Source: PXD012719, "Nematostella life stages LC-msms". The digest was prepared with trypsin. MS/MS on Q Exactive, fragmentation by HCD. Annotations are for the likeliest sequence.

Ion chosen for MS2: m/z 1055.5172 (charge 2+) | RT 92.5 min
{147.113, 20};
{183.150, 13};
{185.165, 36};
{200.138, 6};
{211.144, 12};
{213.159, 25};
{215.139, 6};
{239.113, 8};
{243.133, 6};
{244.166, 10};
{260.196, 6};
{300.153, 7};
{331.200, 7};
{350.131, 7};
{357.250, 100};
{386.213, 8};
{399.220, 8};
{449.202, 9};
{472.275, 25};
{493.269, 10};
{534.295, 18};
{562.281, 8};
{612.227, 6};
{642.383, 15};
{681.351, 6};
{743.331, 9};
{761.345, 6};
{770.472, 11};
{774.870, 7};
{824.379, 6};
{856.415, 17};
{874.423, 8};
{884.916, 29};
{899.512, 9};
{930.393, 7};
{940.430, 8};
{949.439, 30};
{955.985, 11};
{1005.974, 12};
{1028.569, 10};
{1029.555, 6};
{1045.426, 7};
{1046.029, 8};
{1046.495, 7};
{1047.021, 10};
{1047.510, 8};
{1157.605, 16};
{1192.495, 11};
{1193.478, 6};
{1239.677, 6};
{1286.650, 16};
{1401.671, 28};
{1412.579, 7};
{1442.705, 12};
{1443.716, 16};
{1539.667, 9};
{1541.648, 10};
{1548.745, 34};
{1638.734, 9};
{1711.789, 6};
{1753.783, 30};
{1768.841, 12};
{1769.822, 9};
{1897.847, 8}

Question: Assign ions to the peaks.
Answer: {"y1": 147.113, "int PI-CO": 183.150, "a2": 185.165, "int KA": 200.138, "int PI": 211.144, "b2": 213.159, "int LE-CO": 215.139, "int LE": 243.133, "y2": 260.196, "int LEG": 300.153, "int EGY": 350.131, "y3": 357.250, "b4": 399.220, "y4": 472.275, "b5": 562.281, "y6": 642.383, "b13-H2O(2+)": 761.345, "y7": 770.472, "y13(2+)": 774.870, "b7": 824.379, "y14(2+)": 856.415, "y15(2+)": 884.916, "y8": 899.512, "y16-H2O(2+)": 940.430, "y16(2+)": 949.439, "y17(2+)": 1005.974, "y9": 1028.569, "p-H2O(2+)": 1046.495, "p-NH3(2+)": 1047.021, "y10": 1157.605, "b10-H2O": 1193.478, "y11": 1286.650, "y12": 1401.671, "b13": 1539.667, "y13": 1548.745, "b14": 1638.734, "y14": 1711.789, "b15": 1753.783, "y15": 1768.841, "y16": 1897.847}

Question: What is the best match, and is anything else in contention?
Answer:
#1 VLEGYFDEEEEKAVDPIK - very strong, 99%